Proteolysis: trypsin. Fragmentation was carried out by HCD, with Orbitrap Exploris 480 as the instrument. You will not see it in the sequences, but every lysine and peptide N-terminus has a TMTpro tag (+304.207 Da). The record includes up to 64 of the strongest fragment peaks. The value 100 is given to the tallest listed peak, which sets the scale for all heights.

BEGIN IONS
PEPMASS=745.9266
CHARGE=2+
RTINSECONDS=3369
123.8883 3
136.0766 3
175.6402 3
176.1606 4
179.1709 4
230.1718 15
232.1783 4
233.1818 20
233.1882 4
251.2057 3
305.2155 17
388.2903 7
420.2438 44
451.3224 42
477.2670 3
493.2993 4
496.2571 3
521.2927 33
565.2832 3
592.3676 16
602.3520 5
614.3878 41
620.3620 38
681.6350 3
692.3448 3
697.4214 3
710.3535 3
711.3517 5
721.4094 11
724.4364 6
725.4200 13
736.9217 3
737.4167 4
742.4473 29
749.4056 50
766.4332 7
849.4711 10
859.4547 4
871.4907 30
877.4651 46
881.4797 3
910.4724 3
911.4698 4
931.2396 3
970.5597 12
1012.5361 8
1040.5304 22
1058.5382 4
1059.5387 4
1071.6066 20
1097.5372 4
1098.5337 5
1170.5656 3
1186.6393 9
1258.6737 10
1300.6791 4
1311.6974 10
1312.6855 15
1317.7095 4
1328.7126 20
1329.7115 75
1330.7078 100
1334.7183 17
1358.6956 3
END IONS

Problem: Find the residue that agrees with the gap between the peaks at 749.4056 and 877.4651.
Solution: Gap 128.0595: glutamine (Q), residue mass 128.0586.

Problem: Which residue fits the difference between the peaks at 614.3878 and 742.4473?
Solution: That is a gap of 128.0595, so it matches glutamine (Q) (residue mass 128.0586).

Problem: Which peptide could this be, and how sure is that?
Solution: DTVEQYK
Estimated probability: 99%
Other contenders: none found

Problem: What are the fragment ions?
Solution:
b4+	749.41
b5+	877.47
b1+	420.24
y1+	451.32
y2+	614.39
b3+	620.36
b2+	521.29
y4+	871.49
y3+	742.45
b6+	1040.53
y6+	1071.61
tag ion	305.22
a3+	592.37
y3-NH3+	725.42
y5+	970.56
a4+	721.41
a5+	849.47
a6+	1012.54
y3-H2O+	724.44
b3-H2O+	602.35
prec-NH3++	737.42
a2+	493.30
b5-H2O+	859.45
prec-H2O++	736.92
y5-NH3++	477.27
immonium Y	136.08

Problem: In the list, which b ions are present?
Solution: b1, b2, b3, b4, b5 and b6.